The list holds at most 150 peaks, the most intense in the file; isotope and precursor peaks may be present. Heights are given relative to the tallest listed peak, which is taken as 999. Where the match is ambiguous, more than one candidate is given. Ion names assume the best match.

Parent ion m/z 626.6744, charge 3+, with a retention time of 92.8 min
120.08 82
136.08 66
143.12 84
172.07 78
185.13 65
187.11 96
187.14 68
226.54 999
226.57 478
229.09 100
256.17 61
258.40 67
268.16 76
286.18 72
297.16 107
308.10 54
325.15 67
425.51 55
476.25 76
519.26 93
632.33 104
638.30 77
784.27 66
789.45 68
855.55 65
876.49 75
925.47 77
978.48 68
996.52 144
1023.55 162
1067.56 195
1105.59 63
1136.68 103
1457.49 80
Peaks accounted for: 925.47 (y8) | 996.52 (y9 +A) | 1067.56 (y10 +A) | 172.07 (b2 +GN) | 229.09 (b3 +G) | 187.11 (y2-NH3) | 325.15 (b4-NH3)
Candidate peptides:
#1 GNGLLTAAIAALNEHIDGK [fairly confident, 90%]
Chemical formula: C81H136N24O27
Theoretical neutral mass: 1877.0007 Da
Intensity explained: 18%
Bond coverage: 5 of 18
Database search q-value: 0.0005
Protein: 2-isopropylmalate synthase (FOMPIDRAFT_1025911, S8F006)
Residues: 710-728

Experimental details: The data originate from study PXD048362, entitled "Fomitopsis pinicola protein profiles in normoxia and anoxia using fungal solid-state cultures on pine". organism=Fomitopsis pinicola. Enzyme: trypsin. The mass spectrometer was Orbitrap Exploris 480.